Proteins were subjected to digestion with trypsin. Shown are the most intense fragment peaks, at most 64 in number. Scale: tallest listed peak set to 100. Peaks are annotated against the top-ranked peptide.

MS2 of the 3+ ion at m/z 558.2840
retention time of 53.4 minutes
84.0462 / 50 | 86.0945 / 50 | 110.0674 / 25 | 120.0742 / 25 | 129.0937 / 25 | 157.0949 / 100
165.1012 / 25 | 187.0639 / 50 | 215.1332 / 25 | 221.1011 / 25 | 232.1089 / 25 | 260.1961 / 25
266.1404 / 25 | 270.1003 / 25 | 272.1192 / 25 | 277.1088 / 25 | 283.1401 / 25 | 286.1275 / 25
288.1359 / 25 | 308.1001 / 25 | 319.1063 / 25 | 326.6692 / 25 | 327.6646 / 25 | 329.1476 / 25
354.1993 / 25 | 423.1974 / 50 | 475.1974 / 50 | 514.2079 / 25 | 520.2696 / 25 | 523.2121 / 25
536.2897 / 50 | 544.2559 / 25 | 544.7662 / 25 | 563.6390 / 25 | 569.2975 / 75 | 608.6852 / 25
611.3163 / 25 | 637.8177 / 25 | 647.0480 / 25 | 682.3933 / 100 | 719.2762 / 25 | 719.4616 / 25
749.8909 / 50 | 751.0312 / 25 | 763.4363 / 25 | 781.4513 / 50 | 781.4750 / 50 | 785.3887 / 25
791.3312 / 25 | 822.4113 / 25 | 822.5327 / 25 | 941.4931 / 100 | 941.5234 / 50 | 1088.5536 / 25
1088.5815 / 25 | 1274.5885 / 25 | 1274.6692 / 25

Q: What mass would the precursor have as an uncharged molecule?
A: The expression (m/z − 1.00728) × 3 evaluates to 1671.830 Da.

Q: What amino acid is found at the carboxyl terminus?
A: K, lysine.

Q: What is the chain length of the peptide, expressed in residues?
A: Residues: 15.

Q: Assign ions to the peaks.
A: 260.1961 is y2 | 569.2975 is y5 | 682.3933 is y6 | 781.4513 is y7 | 941.4931 is y8 | 1088.5536 is y9 | 637.8177 is y11++ | 157.0949 is b2 | 763.4363 is y7-H2O | 423.1974 is int(IGDH) | 86.0945 is immonium L/I

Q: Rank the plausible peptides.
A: GVEIGEFC[Carbamidomethyl]VIGDHIK - 0.99